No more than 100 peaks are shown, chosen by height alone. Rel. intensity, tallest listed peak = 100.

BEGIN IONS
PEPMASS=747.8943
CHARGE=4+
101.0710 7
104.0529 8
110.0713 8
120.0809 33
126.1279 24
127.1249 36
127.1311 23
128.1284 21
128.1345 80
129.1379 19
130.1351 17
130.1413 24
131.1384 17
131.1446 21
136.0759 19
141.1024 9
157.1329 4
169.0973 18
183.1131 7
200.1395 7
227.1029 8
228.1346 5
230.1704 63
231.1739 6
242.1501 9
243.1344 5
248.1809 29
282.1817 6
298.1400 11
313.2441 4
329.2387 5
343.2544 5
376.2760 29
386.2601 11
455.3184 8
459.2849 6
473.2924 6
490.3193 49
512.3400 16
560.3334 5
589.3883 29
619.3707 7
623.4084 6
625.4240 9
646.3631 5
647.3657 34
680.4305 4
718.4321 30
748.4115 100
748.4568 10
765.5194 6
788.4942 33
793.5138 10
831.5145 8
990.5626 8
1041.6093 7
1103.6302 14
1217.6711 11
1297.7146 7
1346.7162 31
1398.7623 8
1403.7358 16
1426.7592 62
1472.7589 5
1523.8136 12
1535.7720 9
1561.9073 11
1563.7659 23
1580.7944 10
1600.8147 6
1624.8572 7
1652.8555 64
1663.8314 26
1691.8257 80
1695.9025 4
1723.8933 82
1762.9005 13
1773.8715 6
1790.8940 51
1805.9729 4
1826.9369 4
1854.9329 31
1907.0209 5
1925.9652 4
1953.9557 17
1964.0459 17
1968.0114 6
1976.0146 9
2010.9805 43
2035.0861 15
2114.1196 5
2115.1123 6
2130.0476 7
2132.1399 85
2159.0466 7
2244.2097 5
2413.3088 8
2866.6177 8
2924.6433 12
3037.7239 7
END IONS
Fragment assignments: y1 at 376.2760 | y2 at 490.3193 | y3 at 589.3883 | y4 at 718.4321 | y5 at 831.5145 | b5 at 1103.6302 | b6 at 1217.6711 | b7 at 1346.7162 | b8 at 1403.7358 | b9 at 1563.7659 | b10 at 1691.8257 | b11 at 1790.8940 | b12 at 1953.9557 | b13 at 2010.9805 | y2-17 at 473.2924 | b11-17 at 1773.8715 | a9 at 1535.7720 | a10 at 1663.8314 | a11 at 1762.9005 | a12 at 1925.9652 | imm(Q) at 101.0710 | imm(M) at 104.0529 | imm(F) at 120.0809 | imm(Y) at 136.0759 | cleaved tag at 230.1704 | reporter at 126.1279 | reporter at 127.1249 | reporter at 127.1311 | reporter at 128.1284 | reporter at 128.1345 | reporter at 129.1379 | reporter at 130.1351 | reporter at 130.1413 | reporter at 131.1384 | reporter at 131.1446 | cleaved tag 13C at 231.1739
First choice: [TMT6plex]-MQEQK[TMT6plex]NEGC[Carbamidomethyl]QVYGFLEVNK[TMT6plex]
Conf.: high
Could also be: none found
Mods: a TMT 6/10/11-plex tag on the N-terminus, a TMT 6/10/11-plex tag on K5, carbamidomethylation on C9 and a TMT 6/10/11-plex tag on K19 | Molecular formula: C122[13C]12H213N30[15N]3O39S2 | Protein: Endoplasmic reticulum-Golgi intermediate compartment protein 3 (ERGIC3, Q9Y282) | Protein positions: 191-209

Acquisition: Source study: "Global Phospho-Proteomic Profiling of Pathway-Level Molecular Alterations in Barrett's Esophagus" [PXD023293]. Sample: Homo sapiens. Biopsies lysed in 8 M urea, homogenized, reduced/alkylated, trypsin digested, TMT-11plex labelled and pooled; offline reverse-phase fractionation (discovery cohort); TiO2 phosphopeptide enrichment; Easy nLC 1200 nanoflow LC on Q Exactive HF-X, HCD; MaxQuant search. Sample conditions: material: esophageal biopsy; multiplexed: Barrett's esophagus, paired adjacent normal and non-Barrett's control biopsies. Cleavage enzyme: trypsin. The experiment used Q Exactive HF-X as its mass spectrometer. Fragment m/z values are singly charged equivalents where a charge could be assigned, and as recorded otherwise.